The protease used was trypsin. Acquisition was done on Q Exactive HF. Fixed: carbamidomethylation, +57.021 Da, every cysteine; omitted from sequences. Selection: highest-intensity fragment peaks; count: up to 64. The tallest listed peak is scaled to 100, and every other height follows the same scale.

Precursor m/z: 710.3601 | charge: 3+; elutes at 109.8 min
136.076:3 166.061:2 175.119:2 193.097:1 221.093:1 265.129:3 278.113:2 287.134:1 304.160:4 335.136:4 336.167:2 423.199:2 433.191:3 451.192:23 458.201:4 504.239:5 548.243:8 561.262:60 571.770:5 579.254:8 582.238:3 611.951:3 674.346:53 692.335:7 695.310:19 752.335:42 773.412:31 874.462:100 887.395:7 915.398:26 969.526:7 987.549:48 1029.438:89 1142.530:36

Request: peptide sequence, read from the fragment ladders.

Converting the precursor at m/z 710.3601 (3+) to neutral mass gives 2128.058 Da.

With water plus a proton (19.018) as the starting point, the y ladder from the C-terminus reads:
y1 175.119: +156.101 = R
y2 304.160: +129.041 = E
y4 504.239: +200.079 = perhaps A + E (order unknown)
y5 561.262: +57.023 = G
y6 674.346: +113.084 = L/I
y7 773.412: +99.066 = V
y8 874.462: +101.050 = T
y9 987.549: +113.087 = L/I
MH+ - last y ion: 1141.52 = a gap, left open

b ladder from the N-terminus, baseline proton = 1.007:
b1 166.061: +165.054 = H with the terminal +27.99
b2 265.129: +99.068 = V
b3 336.167: +71.038 = A
b4 451.192: +115.025 = D
b5 548.243: +97.051 = P
b6 695.310: +147.067 = F
b7 752.335: +57.025 = G
b8 915.398: +163.063 = Y
b9 1029.438: +114.040 = N
b10 1142.530: +113.092 = L/I

These steps get as far as (fo)-HVADPFGYNLLTVLG[200.079]ER, leaving the gaps open. L = Leu or Ile.

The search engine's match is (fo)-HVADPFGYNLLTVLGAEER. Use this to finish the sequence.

200.079 Da is AE, whose residues add up to 200.080.
Peptide mass: 2128.059 Da (calculated).

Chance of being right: 90%
Ion assignments: {"136.08": "Imm-Y", "166.06": "b1", "175.12": "y1", "193.10": "GY-28 internal", "221.09": "GY internal", "265.13": "b2", "278.11": "YN internal", "287.13": "y2-17", "304.16": "y2", "335.14": "GYN internal", "336.17": "b3", "423.20": "a4", "451.19": "b4", "458.20": "b8^2", "504.24": "y4", "548.24": "b5", "561.26": "y5", "571.77": "b10^2", "579.25": "PFGYN internal", "674.35": "y6", "692.34": "PFGYNL internal", "695.31": "b6", "752.34": "b7", "773.41": "y7", "874.46": "y8", "915.40": "b8", "969.53": "y9-18", "987.55": "y9", "1029.44": "b9", "1142.53": "b10"}